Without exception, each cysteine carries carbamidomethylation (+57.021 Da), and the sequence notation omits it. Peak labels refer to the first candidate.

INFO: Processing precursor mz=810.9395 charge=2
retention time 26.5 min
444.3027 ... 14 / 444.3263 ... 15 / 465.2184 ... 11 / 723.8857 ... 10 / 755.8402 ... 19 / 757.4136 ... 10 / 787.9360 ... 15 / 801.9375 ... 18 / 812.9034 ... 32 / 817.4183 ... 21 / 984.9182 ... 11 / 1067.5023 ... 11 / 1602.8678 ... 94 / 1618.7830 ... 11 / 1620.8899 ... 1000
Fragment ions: y3 444.3027 | b12 2+ 723.8857 | parent-H2O 2+ 801.9375 | y6 817.4183
Hits:
1) SNYVVLKEEDIRR, 0.90
Error: +0.8 ppm
Share of listed intensity explained: 5%
Cleavages seen: 3 of 12
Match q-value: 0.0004
Source protein: Probable E3 ubiquitin-protein ligase ARI5 (ARI5, Q8L829)
Protein positions: 53-65

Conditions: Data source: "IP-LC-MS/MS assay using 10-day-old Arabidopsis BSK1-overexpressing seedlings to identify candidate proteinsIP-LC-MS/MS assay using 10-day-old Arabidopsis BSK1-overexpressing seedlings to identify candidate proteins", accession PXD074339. The specimen is from Arabidopsis thaliana. Sample details: material: seedlings; time: 10 days; extract: anti-GFP immunoprecipitation. Proteolytic enzyme: trypsin. Spectra were recorded on timsTOF Pro using CID fragmentation.